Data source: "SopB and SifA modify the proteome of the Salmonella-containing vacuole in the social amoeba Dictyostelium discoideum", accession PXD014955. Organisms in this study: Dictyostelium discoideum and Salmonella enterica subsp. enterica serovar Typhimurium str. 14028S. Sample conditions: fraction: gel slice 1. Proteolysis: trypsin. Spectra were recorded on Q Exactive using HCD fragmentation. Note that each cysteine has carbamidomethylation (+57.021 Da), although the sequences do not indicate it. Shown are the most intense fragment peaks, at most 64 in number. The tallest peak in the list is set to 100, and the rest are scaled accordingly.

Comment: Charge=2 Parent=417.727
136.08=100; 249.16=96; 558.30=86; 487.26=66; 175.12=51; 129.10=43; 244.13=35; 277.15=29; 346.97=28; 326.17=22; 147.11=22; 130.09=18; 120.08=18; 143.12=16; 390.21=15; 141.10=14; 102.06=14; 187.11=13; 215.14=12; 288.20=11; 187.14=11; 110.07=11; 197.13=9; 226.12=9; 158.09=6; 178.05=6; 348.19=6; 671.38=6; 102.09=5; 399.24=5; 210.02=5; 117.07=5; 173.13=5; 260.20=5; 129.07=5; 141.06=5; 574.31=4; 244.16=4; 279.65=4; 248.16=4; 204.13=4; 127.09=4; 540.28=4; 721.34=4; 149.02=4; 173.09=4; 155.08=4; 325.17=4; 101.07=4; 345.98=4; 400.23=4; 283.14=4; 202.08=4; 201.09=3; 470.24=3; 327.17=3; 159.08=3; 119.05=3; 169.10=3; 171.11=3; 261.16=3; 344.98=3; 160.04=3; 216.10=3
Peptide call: YIAPGASR, probability 95%
Calculated monoisotopic mass: 833.4396 Da
Intensity explained: 61%
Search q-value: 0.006
Source protein: S5 DRBM domain-containing protein (DDB_G0293090, Q54CA5)
Taxon: Dictyostelium discoideum
Measured neutral mass: 833.439 Da
Labelled peaks:
136.08=100 <Y immonium>; 249.16=96 <a2>; 558.30=86 <y6>; 487.26=66 <y5>; 175.12=51 <y1>; 129.10=43 <?>; 244.13=35 <y5++>; 277.15=29 <b2>; 346.97=28 <?>; 326.17=22 <?>; 147.11=22 <?>; 130.09=18 <?>; 120.08=18 <?>; 143.12=16 <?>; 390.21=15 <y4>; 141.10=14 <int AP-CO>; 102.06=14 <?>; 187.11=13 <?>; 215.14=12 <?>; 288.20=11 <?>; 187.14=11 <?>; 110.07=11 <?>; 197.13=9 <?>; 226.12=9 <int APG>; 158.09=6 <y1-NH3>; 178.05=6 <?>; 348.19=6 <b3>; 671.38=6 <y7>; 102.09=5 <?>; 399.24=5 <?>; 210.02=5 <?>; 117.07=5 <?>; 173.13=5 <?>; 260.20=5 <?>; 129.07=5 <int GA>; 141.06=5 <int AS-H2O>; 574.31=4 <?>; 244.16=4 <?>; 279.65=4 <y6++>; 248.16=4 <?>; 204.13=4 <?>; 127.09=4 <int PG-CO>; 540.28=4 <y6-H2O>; 721.34=4 <?>; 149.02=4 <?>; 173.09=4 <?>; 155.08=4 <int PG>; 325.17=4 <?>; 101.07=4 <int GA-CO>; 345.98=4 <?>; 400.23=4 <?>; 283.14=4 <?>; 202.08=4 <?>; 201.09=3 <?>; 470.24=3 <?>; 327.17=3 <?>; 159.08=3 <int AS>; 119.05=3 <?>; 169.10=3 <int AP>; 171.11=3 <?>; 261.16=3 <?>; 344.98=3 <?>; 160.04=3 <?>; 216.10=3 <int GAS>